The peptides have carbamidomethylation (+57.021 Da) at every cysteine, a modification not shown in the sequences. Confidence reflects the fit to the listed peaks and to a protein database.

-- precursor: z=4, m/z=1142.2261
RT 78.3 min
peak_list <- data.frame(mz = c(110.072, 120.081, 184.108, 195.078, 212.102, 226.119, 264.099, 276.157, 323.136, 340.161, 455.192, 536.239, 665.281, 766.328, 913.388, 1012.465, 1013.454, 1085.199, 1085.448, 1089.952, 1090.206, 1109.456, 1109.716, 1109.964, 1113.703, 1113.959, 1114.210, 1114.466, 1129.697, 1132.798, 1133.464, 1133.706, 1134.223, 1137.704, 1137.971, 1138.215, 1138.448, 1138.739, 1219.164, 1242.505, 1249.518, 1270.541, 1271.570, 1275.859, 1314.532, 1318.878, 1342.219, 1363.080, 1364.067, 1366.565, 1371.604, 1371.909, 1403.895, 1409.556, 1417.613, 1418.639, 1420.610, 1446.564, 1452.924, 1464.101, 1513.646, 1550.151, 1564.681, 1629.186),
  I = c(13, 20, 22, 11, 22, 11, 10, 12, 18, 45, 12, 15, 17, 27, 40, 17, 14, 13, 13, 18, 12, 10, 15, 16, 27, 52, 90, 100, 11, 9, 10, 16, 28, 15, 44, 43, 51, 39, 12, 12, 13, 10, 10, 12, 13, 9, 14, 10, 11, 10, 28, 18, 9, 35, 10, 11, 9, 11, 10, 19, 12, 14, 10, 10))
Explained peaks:
imm(H) 110.072
imm(F) 120.081
a2 184.108
b2-NH3 195.078
b2 212.102
y2 276.157
b3-NH3 323.136
b3 340.161
y4 536.239
y5 665.281
y6 766.328
y7 913.388
y8 1012.465
prec-NH3++++ 1137.704
y10 1270.541
y32+++ 1275.859
y34+++ 1342.219
y21++ 1363.080
y11 1417.613
y22++ 1420.610
y23++ 1464.101
y24++ 1513.646
y12 1564.681
y26++ 1629.186
Best match: NPQNSAQTADGSHCAVSDVEMQEHYDEFFEEVFTEMEEK at M+1 [likely, 70%] or NPQN(deam)SAQTADGSHCAVSDVEMQEHYDEFFEEVFTEMEEK [long shot, 20%]
Protein: Isoform 2 of Splicing factor U2AF 35 kDa subunit (U2AF1, Q01081-2) | Position in protein: 54-92 | Organism: Homo sapiens

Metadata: Sample: Homo sapiens. Experimental condition: material: cell lysate affinity pull-down. Proteins were digested with trypsin. Fragmentation by HCD; spectra measured on Q Exactive Plus.